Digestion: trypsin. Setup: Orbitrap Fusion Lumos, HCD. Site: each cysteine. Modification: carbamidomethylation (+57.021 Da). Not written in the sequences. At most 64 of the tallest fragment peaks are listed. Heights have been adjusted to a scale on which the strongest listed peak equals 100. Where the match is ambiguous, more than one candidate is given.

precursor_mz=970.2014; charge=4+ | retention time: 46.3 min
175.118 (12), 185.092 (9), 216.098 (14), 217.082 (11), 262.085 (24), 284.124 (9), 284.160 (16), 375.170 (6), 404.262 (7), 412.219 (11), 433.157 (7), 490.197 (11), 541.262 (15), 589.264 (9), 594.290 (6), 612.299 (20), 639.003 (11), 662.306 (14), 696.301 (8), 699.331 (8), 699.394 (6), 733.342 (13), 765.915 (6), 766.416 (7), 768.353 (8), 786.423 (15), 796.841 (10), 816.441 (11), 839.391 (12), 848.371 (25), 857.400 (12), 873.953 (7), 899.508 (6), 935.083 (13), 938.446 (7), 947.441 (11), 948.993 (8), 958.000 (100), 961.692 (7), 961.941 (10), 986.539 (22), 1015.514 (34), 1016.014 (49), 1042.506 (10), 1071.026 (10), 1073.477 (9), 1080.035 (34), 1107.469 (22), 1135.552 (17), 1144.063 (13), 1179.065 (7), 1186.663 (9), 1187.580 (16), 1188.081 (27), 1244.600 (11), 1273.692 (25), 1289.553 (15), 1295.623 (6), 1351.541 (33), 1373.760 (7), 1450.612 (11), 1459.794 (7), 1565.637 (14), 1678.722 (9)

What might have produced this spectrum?
- SPVQEASSATDTDTNSQEDPADTASVSSLSLSTGHTKR, 0.98

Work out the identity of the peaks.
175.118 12 y1
185.092 9 b2
216.098 14 internal TN
217.082 11 internal TD
262.085 24 n/a
284.124 9 internal DPA
284.160 16 b3
375.170 6 n/a
404.262 7 y3
412.219 11 b4
433.157 7 internal TDTD
490.197 11 n/a
541.262 15 b5
589.264 9 n/a
594.290 6 b6-H2O
612.299 20 b6
639.003 11 y19^3+
662.306 14 n/a
696.301 8 n/a
699.331 8 b7
699.394 6 y6
733.342 13 n/a
765.915 6 y15^2+
766.416 7 y15^2+ iso1
768.353 8 b8-H2O
786.423 15 y7
796.841 10 n/a
816.441 11 y16^2+
839.391 12 b9-H2O
848.371 25 n/a
857.400 12 b9
873.953 7 y17^2+
899.508 6 y8
935.083 13 n/a
938.446 7 n/a
947.441 11 n/a
948.993 8 y19-H2O^2+
958.000 100 y19^2+
961.692 7 n/a
961.941 10 n/a
986.539 22 y9
1015.514 34 y20^2+
1016.014 49 y20^2+ iso1
1042.506 10 n/a
1071.026 10 y21-H2O^2+
1073.477 9 b11
1080.035 34 y21^2+
1107.469 22 n/a
1135.552 17 y22-NH3^2+
1144.063 13 y22^2+
1179.065 7 y23-NH3^2+
1186.663 9 y11
1187.580 16 y23^2+
1188.081 27 y23^2+ iso1
1244.600 11 y24^2+
1273.692 25 y12
1289.553 15 b13
1295.623 6 n/a
1351.541 33 n/a
1373.760 7 n/a
1450.612 11 n/a
1459.794 7 y14
1565.637 14 n/a
1678.722 9 n/a

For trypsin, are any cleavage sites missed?
Missed sites: 1, after K37.

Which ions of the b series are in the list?
b2, b3, b4, b5, b6, b7, b9, b11 and b13.

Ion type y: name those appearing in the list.
y1, y3, y6, y7, y8, y9, y11, y12, y14, y15, y16, y17, y19, y20, y21, y22, y23 and y24.